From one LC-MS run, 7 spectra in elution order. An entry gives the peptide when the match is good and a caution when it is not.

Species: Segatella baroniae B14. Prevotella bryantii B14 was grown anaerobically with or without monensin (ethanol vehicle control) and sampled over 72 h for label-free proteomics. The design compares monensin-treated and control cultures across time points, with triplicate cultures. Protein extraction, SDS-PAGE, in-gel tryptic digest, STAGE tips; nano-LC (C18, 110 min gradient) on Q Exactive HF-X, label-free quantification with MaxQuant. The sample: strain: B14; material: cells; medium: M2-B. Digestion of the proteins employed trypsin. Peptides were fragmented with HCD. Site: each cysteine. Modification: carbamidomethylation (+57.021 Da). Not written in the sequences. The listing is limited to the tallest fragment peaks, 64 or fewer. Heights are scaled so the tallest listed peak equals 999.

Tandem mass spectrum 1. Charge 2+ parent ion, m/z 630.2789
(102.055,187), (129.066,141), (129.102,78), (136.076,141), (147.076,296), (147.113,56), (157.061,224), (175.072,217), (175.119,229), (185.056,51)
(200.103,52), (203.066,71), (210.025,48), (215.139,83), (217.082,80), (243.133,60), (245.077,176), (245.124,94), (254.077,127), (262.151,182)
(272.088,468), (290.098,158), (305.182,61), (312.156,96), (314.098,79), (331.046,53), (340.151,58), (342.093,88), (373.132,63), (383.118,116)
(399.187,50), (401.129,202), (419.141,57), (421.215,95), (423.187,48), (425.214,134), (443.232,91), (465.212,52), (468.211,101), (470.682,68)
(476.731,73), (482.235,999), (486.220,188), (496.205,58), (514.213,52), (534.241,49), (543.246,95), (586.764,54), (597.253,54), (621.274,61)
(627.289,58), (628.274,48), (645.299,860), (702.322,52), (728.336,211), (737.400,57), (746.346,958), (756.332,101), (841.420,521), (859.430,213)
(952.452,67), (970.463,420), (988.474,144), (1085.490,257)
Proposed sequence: SSDE(-18.01)LTYGYSR [low, 45%] or SSD(-18.01)ELTYGYSR [very low, 30%] or SSDELT(-18.01)YGYSR [very low, 5%]
The fragments leave the site open.
Protein match: Putative lipoprotein (PBR_1964, D8DWD4)
Neutral mass: 1258.543 Da
Fragment annotation for the leading candidate: 175.119 -> y1 | 262.151 -> y2 | 425.214 -> y3 | 482.235 -> y4 | 645.299 -> y5 | 746.346 -> y6 | 859.430 -> y7 | 970.463 -> y8 | 1085.490 -> y9 | 543.246 -> y9^2+ | 586.764 -> y10^2+ | 175.072 -> b2 | 290.098 -> b3 | 401.129 -> b4 | 514.213 -> b5 | 245.124 -> y2-NH3 | 465.212 -> y4-NH3 | 627.289 -> y5-H2O | 628.274 -> y5-NH3 | 728.336 -> y6-H2O | 841.420 -> y7-H2O | 421.215 -> y7-H2O^2+ | 952.452 -> y8-H2O | 476.731 -> y8-H2O^2+ | 534.241 -> y9-H2O^2+ | 157.061 -> b2-H2O | 272.088 -> b3-H2O | 383.118 -> b4-H2O | 496.205 -> b5-H2O | 597.253 -> b6-H2O | 147.076 -> a2 | 373.132 -> a4 | 486.220 -> a5 | 621.274 -> prec-H2O^2+ | 185.056 -> internal-SD-H2O | 203.066 -> internal-SD | 215.139 -> internal-LT | 314.098 -> internal-SDE(-18.01) | 340.151 -> internal-DE(-18.01)L | 136.076 -> immonium Y

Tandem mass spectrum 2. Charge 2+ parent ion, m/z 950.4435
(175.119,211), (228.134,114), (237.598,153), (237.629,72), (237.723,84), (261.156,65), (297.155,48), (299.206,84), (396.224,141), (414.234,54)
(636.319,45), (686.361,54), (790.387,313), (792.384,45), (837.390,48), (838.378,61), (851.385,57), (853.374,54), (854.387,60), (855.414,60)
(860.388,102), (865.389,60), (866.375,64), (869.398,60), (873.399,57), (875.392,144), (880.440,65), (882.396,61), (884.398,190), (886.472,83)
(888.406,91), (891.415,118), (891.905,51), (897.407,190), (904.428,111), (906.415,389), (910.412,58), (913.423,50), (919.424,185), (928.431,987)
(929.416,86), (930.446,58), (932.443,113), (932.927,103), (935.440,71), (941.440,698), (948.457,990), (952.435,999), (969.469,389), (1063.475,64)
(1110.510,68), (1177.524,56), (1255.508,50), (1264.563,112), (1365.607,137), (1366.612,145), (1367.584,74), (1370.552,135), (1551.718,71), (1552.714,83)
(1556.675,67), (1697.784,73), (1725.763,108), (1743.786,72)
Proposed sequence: not identified
Neutral mass: 1898.872 Da

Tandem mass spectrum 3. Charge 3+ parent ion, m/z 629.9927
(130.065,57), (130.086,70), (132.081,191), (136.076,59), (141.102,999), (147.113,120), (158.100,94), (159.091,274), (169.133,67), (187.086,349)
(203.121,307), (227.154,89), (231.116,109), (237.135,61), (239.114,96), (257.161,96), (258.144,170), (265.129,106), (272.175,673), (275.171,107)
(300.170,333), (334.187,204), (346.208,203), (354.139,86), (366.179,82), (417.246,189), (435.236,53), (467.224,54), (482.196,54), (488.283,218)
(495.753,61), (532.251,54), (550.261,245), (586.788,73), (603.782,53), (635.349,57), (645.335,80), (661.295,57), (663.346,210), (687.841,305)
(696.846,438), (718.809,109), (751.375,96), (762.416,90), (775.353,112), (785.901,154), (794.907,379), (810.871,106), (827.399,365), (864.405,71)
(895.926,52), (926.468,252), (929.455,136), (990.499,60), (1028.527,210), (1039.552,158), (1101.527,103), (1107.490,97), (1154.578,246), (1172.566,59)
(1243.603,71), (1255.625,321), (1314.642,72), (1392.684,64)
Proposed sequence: LWPVHTDLVNGGQ(-17.03)AAAQK [low, 55%] or LWPVHTDLVN(-17.03)GGQAAAQK [very low, 15%]
The fragments leave the site open.
Neutral mass: 1886.956 Da
Fragment annotation for the leading candidate: 147.113 -> y1 | 275.171 -> y2 | 346.208 -> y3 | 417.246 -> y4 | 488.283 -> y5 | 827.399 -> y9 | 926.468 -> y10 | 1039.552 -> y11 | 1154.578 -> y12 | 1255.625 -> y13 | 1392.684 -> y14 | 696.846 -> y14^2+ | 794.907 -> y16^2+ | 300.170 -> b2 | 645.335 -> b12^2+ | 130.086 -> y1-NH3 | 257.161 -> y2-H2O | 258.144 -> y2-NH3 | 687.841 -> y14-H2O^2+ | 785.901 -> y16-H2O^2+ | 272.175 -> a2 | 237.135 -> internal-VH | 239.114 -> internal-HT | 334.187 -> internal-PVH | 354.139 -> internal-HTD | 435.236 -> internal-PVHT | 467.224 -> internal-HTDL | 550.261 -> internal-PVHTD | 663.346 -> internal-PVHTDL | 159.091 -> immonium W

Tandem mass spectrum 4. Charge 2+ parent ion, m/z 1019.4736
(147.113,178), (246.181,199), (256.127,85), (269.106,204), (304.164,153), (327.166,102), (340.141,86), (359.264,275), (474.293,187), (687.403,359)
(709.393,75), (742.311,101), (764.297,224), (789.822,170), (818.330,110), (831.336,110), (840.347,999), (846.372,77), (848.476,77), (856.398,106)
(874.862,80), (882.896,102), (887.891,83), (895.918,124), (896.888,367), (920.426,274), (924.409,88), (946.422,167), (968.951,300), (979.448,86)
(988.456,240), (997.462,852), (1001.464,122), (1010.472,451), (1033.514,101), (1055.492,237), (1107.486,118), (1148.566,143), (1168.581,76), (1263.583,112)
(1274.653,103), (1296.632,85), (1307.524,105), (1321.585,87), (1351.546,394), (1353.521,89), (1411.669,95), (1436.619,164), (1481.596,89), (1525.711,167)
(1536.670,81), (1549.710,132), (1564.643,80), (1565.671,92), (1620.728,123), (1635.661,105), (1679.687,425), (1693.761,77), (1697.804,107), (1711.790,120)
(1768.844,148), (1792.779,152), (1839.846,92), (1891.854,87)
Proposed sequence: TPGAWNDQIGSSDGGVDLVK and a sodium ion in place of a proton (+21.982 Da), position not fixed by the fragments [high, 90%]
Protein match: Outer membrane protein (PBR_0330, D8DXY1)
Neutral mass: 2036.933 Da
Fragment annotation: 147.113 -> y1 | 246.181 -> y2 | 359.264 -> y3 | 474.293 -> y4 | 687.403 -> y7 | 1055.492 -> y11 | 1168.581 -> y12 | 1296.632 -> y13 | 1411.669 -> y14 | 1525.711 -> y15 | 1711.790 -> y16 | 856.398 -> y16^2+ | 1839.846 -> y18 | 920.426 -> y18^2+ | 968.951 -> y19^2+ | 256.127 -> b3 | 327.166 -> b4 | 742.311 -> b7 | 1351.546 -> b13 | 1564.643 -> b16 | 1679.687 -> b17 | 1792.779 -> b18 | 1891.854 -> b19 | 1693.761 -> y16-H2O | 1536.670 -> a16 | 1010.472 -> prec-H2O^2+

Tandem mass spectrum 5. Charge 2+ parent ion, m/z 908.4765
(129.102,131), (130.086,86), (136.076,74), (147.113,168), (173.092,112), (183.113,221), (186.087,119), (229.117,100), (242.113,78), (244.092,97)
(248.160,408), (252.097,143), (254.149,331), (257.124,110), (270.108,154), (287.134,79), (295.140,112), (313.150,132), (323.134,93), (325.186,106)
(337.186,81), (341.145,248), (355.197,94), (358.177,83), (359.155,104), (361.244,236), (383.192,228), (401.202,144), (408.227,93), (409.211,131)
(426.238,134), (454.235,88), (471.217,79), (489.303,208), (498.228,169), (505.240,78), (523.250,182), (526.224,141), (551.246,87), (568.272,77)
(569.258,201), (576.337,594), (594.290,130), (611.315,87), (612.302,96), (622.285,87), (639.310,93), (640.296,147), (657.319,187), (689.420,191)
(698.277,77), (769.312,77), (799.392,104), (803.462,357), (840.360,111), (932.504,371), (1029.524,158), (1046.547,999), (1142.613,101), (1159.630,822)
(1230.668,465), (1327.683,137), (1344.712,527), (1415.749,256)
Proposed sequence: LSAT(+27.99)ANALNENLSQITK [moderate, 80%] or LS(+27.99)ATANALNENLSQITK [very low, 10%]
The fragments leave the site open.
Protein match: Putative lipoprotein (PBR_1964, D8DWD4)
Neutral mass: 1814.938 Da
Fragment annotation for the leading candidate: 147.113 -> y1 | 248.160 -> y2 | 361.244 -> y3 | 489.303 -> y4 | 576.337 -> y5 | 689.420 -> y6 | 803.462 -> y7 | 932.504 -> y8 | 1046.547 -> y9 | 1159.630 -> y10 | 1230.668 -> y11 | 1344.712 -> y12 | 1415.749 -> y13 | 401.202 -> b4 | 657.319 -> b7 | 129.102 -> y1-H2O | 130.086 -> y1-NH3 | 1029.524 -> y9-NH3 | 1142.613 -> y10-NH3 | 1327.683 -> y12-NH3 | 183.113 -> b2-H2O | 254.149 -> b3-H2O | 383.192 -> b4-H2O | 568.272 -> b6-H2O | 569.258 -> b6-NH3 | 639.310 -> b7-H2O | 640.296 -> b7-NH3 | 186.087 -> internal-AN | 244.092 -> internal-NE | 257.124 -> internal-ANA | 359.155 -> internal-SAT(+27.99)A | 471.217 -> internal-LNEN

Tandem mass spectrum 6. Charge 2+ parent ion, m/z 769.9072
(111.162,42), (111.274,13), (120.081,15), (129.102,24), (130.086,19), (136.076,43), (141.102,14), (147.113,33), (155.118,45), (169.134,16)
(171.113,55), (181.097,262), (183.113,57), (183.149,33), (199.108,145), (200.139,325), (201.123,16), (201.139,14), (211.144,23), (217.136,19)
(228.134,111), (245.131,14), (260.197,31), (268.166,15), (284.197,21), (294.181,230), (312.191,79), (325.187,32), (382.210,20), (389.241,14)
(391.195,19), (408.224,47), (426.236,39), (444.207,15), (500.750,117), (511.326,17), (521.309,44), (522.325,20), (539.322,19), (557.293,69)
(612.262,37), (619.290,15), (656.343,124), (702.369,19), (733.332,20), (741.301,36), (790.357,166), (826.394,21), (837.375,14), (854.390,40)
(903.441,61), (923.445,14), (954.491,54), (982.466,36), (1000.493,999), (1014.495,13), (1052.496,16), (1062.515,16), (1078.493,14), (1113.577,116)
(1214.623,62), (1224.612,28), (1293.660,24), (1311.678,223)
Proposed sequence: NLPTLPIGNS(+27.99)DELK [high, 85%]
Formula: C67H111N17O24
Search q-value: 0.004
Protein match: Probable periplasmic serine endoprotease DegP-like (htrA, D8DWJ3)
Neutral mass: 1537.800 Da
Fragment annotation: 147.113 -> y1 | 260.197 -> y2 | 389.241 -> y3 | 619.290 -> y5 | 733.332 -> y6 | 790.357 -> y7 | 903.441 -> y8 | 1000.493 -> y9 | 500.750 -> y9^2+ | 1113.577 -> y10 | 557.293 -> y10^2+ | 1214.623 -> y11 | 1311.678 -> y12 | 656.343 -> y12^2+ | 228.134 -> b2 | 325.187 -> b3 | 426.236 -> b4 | 539.322 -> b5 | 129.102 -> y1-H2O | 130.086 -> y1-NH3 | 1293.660 -> y12-H2O | 408.224 -> b4-H2O | 521.309 -> b5-H2O | 200.139 -> a2 | 511.326 -> a5 | 171.113 -> internal-IG | 181.097 -> internal-PT-H2O | 183.149 -> internal-LP-CO | 199.108 -> internal-PT | 211.144 -> internal-LP | 268.166 -> internal-PIG | 294.181 -> internal-LPT-H2O | 312.191 -> internal-LPT | 382.210 -> internal-PIGN | 522.325 -> internal-PTLPI | 612.262 -> internal-PIGNS(+27.99)D

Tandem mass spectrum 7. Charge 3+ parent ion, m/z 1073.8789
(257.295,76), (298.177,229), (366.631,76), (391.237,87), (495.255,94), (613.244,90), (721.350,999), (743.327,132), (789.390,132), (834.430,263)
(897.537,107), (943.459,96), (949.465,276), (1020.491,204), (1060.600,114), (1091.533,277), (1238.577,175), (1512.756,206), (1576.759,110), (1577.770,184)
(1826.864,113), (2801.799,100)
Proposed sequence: TTLVGQLALYVTMYSPLQM(+15.99)AADLPENYAK as its M+2 isotope [high, 90%]
Formula: C145H229N33O45S2
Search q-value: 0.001
Protein match: Alpha-glucosidase (susB, D8DXY7)
Neutral mass: 3218.615 Da (M+2 peak)
Fragment annotation: 495.255 -> y4 | 721.350 -> y6 | 834.430 -> y7 | 949.465 -> y8 | 1020.491 -> y9 | 1091.533 -> y10 | 1238.577 -> y11 | 1576.759 -> y14 | 1826.864 -> y16 | 897.537 -> b9 | 1060.600 -> b10 | 1512.756 -> y14-CH4SO | 298.177 -> b3-H2O | 1577.770 -> y14 isotope